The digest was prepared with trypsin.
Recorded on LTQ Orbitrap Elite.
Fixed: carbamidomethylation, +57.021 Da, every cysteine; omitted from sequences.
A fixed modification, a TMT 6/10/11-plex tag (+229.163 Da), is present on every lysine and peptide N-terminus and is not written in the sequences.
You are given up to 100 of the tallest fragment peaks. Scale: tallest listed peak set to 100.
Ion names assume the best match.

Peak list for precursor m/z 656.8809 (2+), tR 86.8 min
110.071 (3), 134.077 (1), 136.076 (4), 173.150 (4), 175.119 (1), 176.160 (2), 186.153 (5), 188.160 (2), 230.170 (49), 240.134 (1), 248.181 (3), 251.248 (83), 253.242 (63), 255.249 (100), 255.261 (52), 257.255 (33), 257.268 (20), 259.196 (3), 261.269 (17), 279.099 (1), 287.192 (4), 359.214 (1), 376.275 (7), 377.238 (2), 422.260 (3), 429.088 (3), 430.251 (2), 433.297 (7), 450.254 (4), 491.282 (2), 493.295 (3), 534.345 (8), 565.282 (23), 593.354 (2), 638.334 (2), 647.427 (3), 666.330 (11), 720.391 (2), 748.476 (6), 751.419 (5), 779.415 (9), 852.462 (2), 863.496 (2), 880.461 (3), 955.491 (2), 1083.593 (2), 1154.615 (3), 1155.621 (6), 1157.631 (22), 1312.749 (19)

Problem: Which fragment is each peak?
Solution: immonium Y (136.076) | intact tag (230.170) | a1 (259.196) | b1 (287.192) | y1 (376.275) | a2 (422.260) | y2 (433.297) | b2 (450.254) | y3 (534.345) | b3 (565.282) | a4 (638.334) | y4 (647.427) | b4 (666.330) | y5 (748.476) | a5 (751.419) | b5 (779.415) | a6 (852.462) | y6 (863.496) | b6 (880.461) | precursor (1312.749)

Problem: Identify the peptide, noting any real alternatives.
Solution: {"GYDTLTGK": 0.99}

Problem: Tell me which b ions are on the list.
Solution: b1, b2, b3, b4, b5 and b6.

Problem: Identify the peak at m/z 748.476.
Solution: The annotation at m/z 748.476 is y5, which stands for the last 5 residues (TLTGK), charge 1+.

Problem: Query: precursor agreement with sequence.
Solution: The error is +2.5 ppm relative to the theoretical m/z of 656.8793.

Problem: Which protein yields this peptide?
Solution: Complement component C7 (A0A3Q2E5W8), residues 90 to 97.